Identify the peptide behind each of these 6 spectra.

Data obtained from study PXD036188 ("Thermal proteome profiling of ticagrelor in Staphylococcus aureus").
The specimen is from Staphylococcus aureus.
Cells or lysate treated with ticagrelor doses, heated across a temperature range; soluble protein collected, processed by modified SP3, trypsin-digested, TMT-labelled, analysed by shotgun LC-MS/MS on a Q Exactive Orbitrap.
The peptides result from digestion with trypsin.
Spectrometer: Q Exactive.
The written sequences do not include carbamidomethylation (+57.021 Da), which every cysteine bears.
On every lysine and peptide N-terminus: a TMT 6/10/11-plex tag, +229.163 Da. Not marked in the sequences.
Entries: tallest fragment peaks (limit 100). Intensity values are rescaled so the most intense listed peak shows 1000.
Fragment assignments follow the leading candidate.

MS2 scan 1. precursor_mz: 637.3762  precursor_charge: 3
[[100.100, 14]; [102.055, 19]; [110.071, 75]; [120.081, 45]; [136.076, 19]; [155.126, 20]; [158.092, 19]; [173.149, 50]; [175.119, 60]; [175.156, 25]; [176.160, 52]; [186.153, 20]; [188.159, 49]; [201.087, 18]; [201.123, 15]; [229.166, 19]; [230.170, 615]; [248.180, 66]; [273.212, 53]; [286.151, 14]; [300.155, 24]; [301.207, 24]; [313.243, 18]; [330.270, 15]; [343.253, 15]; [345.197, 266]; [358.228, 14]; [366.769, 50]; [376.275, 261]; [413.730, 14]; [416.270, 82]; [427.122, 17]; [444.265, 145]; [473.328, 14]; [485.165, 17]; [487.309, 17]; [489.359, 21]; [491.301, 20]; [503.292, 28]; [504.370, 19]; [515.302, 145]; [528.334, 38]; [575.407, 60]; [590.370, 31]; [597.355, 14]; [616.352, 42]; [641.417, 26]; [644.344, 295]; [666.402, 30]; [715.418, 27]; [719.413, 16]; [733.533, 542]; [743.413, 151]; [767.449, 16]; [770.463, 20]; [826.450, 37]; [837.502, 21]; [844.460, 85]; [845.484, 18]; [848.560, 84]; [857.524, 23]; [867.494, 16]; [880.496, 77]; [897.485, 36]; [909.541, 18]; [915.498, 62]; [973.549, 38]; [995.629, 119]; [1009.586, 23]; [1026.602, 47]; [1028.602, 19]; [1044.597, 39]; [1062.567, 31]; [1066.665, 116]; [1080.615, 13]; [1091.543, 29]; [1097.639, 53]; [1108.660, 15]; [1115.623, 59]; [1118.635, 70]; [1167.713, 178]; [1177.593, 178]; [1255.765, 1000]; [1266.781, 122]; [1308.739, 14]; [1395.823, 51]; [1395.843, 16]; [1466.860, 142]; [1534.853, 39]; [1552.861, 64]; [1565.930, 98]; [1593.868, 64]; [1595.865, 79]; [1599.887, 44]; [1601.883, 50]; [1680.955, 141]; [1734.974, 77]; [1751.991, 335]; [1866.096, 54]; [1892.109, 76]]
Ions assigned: 102.06: imm E, 120.08: imm F, 201.09: int AE, 201.12: int VT, 230.17: cleaved tag, 300.16: int VAE, 345.20: b1+, 376.28: y1+, 416.27: a2+, 444.27: b2+, 487.31: a3+, 515.30: b3+, 616.35: a4+, 644.34: b4+, 715.42: a5+, 733.53: y2+, 743.41: b5+, 826.45: b6-H2O+, 844.46: b6+, 848.56: y3+, 897.49: b7-H2O+, 915.50: b7+, 995.63: y4+, 1062.57: b8+, 1066.67: y5+, 1167.71: y6+, 1177.59: b9+, 1266.78: y7+, 1395.82: y8+, 1466.86: y9+, 1534.85: b10+, 1565.93: y10+
Best candidate: DVAEVTAFDKK
Estimated confidence: confident, 99%

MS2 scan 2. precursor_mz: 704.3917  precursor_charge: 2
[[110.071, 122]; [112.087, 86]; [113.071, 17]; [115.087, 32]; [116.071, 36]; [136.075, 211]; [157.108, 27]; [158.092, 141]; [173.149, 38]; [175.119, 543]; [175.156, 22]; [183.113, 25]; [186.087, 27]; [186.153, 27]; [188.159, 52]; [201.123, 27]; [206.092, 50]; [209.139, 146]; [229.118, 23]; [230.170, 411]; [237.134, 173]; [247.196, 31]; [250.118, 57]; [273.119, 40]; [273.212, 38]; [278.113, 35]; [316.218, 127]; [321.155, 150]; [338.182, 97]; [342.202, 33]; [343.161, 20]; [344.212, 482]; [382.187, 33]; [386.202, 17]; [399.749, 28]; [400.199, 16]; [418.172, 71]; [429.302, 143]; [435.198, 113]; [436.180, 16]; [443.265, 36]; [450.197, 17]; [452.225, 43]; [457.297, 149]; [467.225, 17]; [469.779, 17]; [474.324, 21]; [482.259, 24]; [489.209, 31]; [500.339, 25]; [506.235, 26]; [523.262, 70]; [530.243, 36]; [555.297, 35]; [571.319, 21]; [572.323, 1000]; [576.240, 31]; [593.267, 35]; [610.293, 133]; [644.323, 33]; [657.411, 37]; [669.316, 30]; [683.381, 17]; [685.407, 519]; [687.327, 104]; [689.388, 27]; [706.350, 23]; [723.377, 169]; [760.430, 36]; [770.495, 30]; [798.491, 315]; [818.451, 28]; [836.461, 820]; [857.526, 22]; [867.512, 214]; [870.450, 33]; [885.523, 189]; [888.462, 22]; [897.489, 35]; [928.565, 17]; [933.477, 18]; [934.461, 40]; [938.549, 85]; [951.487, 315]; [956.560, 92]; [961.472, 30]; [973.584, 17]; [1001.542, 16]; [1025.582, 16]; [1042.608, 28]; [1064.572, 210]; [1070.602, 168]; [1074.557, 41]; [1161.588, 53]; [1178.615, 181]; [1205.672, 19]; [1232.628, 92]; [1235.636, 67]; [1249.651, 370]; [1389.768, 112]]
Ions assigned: 112.09: imm R-NH3, 136.08: imm Y, 157.11: y1-H2O+, 158.09: y1-NH3+, 175.12: y1+, 183.11: int LS-H2O, 186.09: int AN, 201.12: int LS, 229.12: int ID, 230.17: cleaved tag, 250.12: int NY-CO, 273.12: int SAN, 278.11: int NY, 316.22: a1+, 321.16: y2-NH3+, 338.18: y2+, 342.20: int IDI, 344.21: b1+, 386.20: int LSAN, 429.30: a2+, 435.20: y3-NH3+, 436.18: int SANY, 452.23: y3+, 457.30: b2+, 506.24: y4-NH3+, 523.26: y4+, 555.30: b3-NH3+, 572.32: b3+, 593.27: y5-NH3+, 610.29: y5+, 657.41: a4+, 685.41: b4+, 706.35: y6-NH3+, 723.38: y6+, 770.50: a5+, 798.49: b5+, 818.45: y7-H2O+, 836.46: y7+, 857.53: a6+, 867.51: b6-H2O+, 885.52: b6+, 928.57: a7+, 933.48: y8-H2O+, 934.46: y8-NH3+, 938.55: b7-H2O+, 951.49: y8+, 956.56: b7+, 1042.61: a8+, 1064.57: y9+, 1070.60: b8+
Best candidate: NIDILSANYR
Estimated confidence: confident, 99%

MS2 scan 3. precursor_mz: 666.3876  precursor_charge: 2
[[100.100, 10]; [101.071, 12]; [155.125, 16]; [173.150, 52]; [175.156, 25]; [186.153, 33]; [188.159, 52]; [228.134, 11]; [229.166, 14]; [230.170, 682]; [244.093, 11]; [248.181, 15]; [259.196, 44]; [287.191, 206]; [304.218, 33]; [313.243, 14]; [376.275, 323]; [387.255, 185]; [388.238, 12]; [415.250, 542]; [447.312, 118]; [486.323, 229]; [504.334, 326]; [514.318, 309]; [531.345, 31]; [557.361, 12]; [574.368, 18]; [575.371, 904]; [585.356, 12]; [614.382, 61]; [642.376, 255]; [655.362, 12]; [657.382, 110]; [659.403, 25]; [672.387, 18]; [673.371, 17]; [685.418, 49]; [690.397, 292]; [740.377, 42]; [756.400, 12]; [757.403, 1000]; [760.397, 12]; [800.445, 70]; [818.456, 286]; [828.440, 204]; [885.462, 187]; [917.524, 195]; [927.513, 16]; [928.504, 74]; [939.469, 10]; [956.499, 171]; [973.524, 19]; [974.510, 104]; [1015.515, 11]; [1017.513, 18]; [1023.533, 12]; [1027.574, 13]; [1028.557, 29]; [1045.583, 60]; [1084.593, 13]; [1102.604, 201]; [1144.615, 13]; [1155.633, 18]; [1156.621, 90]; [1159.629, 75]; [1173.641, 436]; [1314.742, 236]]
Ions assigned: 101.07: imm Q, 228.13: int QV, 230.17: cleaved tag, 244.09: int QD, 259.20: a1+, 287.19: b1+, 376.28: y1+, 387.26: a2+, 415.25: b2+, 447.31: y2+, 486.32: a3+, 504.33: y3+, 514.32: b3+, 557.36: y4-H2O+, 575.37: y4+, 614.38: a4+, 642.38: b4+, 657.38: prec-H2O++, 672.39: y5-H2O+, 673.37: y5-NH3+, 690.40: y5+, 740.38: b5-NH3+, 757.40: b5+, 800.45: y6-H2O+, 818.46: y6+, 828.44: b6+, 885.46: b7+, 917.52: y7+, 928.50: a8+, 939.47: b8-NH3+, 956.50: b8+, 1027.57: y8-H2O+, 1028.56: y8-NH3+, 1045.58: y8+
Best candidate: GQVQDAGAK
Estimated confidence: confident, 99%

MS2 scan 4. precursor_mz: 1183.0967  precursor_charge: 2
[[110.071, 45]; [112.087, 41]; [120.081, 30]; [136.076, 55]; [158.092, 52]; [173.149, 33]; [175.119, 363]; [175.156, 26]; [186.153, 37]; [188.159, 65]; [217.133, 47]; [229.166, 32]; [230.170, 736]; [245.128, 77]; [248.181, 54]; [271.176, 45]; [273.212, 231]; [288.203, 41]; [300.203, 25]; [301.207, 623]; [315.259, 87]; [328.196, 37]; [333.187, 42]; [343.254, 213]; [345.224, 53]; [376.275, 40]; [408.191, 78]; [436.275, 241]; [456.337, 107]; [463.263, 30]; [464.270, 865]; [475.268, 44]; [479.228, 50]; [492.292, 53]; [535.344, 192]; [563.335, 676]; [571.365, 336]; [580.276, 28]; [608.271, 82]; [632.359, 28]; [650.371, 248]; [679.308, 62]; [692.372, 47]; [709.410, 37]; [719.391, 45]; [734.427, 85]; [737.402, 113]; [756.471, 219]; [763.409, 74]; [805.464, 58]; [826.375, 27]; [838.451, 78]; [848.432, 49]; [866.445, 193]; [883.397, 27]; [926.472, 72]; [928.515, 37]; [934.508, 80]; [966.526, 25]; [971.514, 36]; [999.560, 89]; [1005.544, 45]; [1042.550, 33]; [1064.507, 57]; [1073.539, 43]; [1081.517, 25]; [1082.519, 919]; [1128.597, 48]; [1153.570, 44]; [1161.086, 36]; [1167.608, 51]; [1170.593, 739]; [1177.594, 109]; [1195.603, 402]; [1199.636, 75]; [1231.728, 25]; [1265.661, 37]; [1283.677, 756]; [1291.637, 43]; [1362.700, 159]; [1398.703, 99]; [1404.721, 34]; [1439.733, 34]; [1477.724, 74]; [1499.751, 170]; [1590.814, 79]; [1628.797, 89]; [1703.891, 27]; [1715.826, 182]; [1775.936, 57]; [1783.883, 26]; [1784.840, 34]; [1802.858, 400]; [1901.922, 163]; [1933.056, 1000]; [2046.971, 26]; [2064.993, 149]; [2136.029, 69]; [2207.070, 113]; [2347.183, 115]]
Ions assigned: 112.09: imm R-NH3, 120.08: imm F, 136.08: imm Y, 158.09: y1-NH3+, 175.12: y1+, 217.13: int PF-CO, 230.17: cleaved tag, 245.13: int PF, 271.18: y2-NH3+, 273.21: a1+, 288.20: y2+, 301.21: b1+, 328.20: y3-NH3+, 345.22: y3+, 408.19: int PFY, 436.28: a2+, 464.27: b2+, 475.27: y4-NH3+, 479.23: int PFYA, 492.29: y4+, 535.34: a3+, 563.34: b3+, 608.27: int PFYAE, 632.36: b4-H2O+, 650.37: b4+, 679.31: int PFYAEA, 692.37: y6+, 709.41: a5+, 719.39: b5-H2O+, 737.40: b5+, 763.41: y7+, 838.45: a6+, 848.43: b6-H2O+, 866.45: b6+, 926.47: y8+, 1064.51: b8-H2O+, 1073.54: y9+, 1082.52: b8+, 1153.57: y10-NH3+, 1167.61: a9+, 1170.59: y10+, 1177.59: b9-H2O+, 1195.60: b9+, 1265.66: y11-H2O+, 1283.68: y11+, 1398.70: y12+, 1439.73: b11+, 1499.75: y13+, 1628.80: y14+, 1715.83: y15+, 1802.86: b14+, 1901.92: y17+, 2046.97: y18-H2O+, 2064.99: y18+
Best candidate: AYVSSETDIPFYAEAFGIR
Estimated confidence: confident, 99%

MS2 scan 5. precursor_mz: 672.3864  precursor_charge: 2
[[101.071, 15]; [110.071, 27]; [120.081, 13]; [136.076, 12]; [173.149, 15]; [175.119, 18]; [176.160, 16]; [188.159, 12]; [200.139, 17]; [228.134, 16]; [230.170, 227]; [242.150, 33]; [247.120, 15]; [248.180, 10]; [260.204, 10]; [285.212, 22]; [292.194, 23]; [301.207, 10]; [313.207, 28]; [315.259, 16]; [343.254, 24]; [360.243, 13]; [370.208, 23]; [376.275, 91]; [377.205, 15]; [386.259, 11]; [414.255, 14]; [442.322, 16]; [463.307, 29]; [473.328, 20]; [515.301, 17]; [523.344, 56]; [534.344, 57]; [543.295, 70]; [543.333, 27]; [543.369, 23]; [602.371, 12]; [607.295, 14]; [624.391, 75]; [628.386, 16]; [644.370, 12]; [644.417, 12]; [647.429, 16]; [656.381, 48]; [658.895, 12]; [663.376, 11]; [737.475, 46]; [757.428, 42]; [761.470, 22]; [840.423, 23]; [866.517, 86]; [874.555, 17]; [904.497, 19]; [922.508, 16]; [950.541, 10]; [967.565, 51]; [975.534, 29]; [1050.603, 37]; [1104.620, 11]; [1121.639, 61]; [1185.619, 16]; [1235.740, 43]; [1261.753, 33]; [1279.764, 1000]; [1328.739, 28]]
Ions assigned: 120.08: imm F, 230.17: cleaved tag, 376.28: y1+, 377.21: b1+, 414.26: b2-CH4SO+, 523.34: y2+, 543.30: b3-CH4SO+, 607.30: b3+, 624.39: y3+, 656.38: b4-CH4SO+, 663.38: prec-H2O++, 737.48: y4+, 757.43: b5-CH4SO+, 866.52: y5+, 904.50: b6-CH4SO+, 950.54: y6-NH3+, 967.57: y6+
Best candidate: M[Oxidation]TEITFK
Estimated confidence: confident, 99%

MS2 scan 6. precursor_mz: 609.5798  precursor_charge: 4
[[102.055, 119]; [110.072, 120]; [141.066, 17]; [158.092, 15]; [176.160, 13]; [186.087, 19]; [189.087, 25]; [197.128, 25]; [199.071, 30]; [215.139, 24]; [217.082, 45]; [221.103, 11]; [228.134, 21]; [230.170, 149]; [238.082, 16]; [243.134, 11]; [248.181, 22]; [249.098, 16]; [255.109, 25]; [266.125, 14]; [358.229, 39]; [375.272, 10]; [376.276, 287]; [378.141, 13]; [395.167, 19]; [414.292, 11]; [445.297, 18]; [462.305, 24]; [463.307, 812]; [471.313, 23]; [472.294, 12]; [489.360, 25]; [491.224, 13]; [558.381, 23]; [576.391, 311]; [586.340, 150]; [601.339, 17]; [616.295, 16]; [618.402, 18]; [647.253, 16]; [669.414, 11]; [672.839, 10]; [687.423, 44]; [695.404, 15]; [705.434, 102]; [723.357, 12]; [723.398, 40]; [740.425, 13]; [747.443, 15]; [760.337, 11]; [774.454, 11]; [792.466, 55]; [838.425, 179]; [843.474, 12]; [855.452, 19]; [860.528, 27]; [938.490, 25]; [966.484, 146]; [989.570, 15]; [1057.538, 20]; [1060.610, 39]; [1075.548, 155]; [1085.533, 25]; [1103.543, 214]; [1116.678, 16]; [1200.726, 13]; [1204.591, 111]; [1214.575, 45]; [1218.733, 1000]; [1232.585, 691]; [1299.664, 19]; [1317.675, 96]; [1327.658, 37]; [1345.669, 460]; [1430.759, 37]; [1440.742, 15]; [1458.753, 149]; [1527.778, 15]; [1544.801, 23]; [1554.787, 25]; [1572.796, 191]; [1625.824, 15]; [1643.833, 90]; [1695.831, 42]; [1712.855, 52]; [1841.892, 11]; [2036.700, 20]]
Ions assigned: 102.06: imm E, 110.07: imm H, 158.09: int NA-CO, 186.09: int NA, 189.09: int SE-CO, 199.07: int SE-H2O, 215.14: int EL-CO, 217.08: int SE, 228.13: int LN, 230.17: cleaved tag, 243.13: int EL, 266.13: int QH, 358.23: b1+, 376.28: y1+, 395.17: int QHE, 445.30: y2-H2O+, 463.31: y2+, 471.31: b2+, 558.38: y3-H2O+, 576.39: y3+, 586.34: b3+, 687.42: y4-H2O+, 695.40: a4+, 705.43: y4+, 723.40: b4+, 774.45: y5-H2O+, 792.47: y5+, 838.43: b5+, 938.49: a6+, 966.48: b6+, 1075.55: a7+, 1085.53: b7-H2O+, 1103.54: b7+, 1204.59: a8+, 1214.58: b8-H2O+, 1232.59: b8+, 1317.68: a9+, 1327.66: b9-H2O+, 1345.67: b9+, 1430.76: a10+, 1440.74: b10-H2O+, 1458.75: b10+, 1544.80: a11+, 1554.79: b11-H2O+, 1572.80: b11+, 1625.82: b12-H2O+, 1643.83: b12+, 1712.86: b13-H2O+, 1841.89: b14-H2O+
Best candidate: QIDHDQHELLNASELSK
Estimated confidence: confident, 99%